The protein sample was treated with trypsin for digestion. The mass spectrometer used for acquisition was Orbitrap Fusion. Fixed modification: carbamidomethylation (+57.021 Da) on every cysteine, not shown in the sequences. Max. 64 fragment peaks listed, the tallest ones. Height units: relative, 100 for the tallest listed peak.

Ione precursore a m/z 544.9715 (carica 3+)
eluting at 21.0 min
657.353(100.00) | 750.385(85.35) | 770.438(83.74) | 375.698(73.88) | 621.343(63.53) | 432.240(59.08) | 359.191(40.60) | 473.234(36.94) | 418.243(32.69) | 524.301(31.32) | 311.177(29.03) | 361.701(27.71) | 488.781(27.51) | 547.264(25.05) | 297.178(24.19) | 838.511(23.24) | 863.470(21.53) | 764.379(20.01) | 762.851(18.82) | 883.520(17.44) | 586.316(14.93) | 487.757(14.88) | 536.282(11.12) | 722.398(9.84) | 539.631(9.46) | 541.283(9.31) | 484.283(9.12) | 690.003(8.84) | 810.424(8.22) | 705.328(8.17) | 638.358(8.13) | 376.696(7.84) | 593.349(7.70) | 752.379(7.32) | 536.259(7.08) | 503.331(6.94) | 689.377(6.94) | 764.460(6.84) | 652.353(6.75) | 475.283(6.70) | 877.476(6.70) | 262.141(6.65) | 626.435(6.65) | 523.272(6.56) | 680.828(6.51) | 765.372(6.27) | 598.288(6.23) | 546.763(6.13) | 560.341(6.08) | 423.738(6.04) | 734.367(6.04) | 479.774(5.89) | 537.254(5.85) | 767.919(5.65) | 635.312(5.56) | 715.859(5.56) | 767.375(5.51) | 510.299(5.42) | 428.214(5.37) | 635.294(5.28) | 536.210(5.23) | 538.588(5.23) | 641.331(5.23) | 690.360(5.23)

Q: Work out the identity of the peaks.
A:
262.141 y2
359.191 y3
473.234 y4
586.316 y5
657.353 y6
770.438 y7
883.520 y8
484.283 b4
621.343 b5
311.177 b5++
750.385 b6
375.698 b6++
863.470 b7
432.240 b7++
488.781 b8++
524.301 b9++
479.774 b8-H2O++
593.349 a5

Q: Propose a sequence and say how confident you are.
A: {"VIRDHEIIAINPDK": "almost certain"}

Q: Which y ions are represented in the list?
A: y2, y3, y4, y5, y6, y7 and y8.

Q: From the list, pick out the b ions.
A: b4, b5, b6, b7, b8 and b9.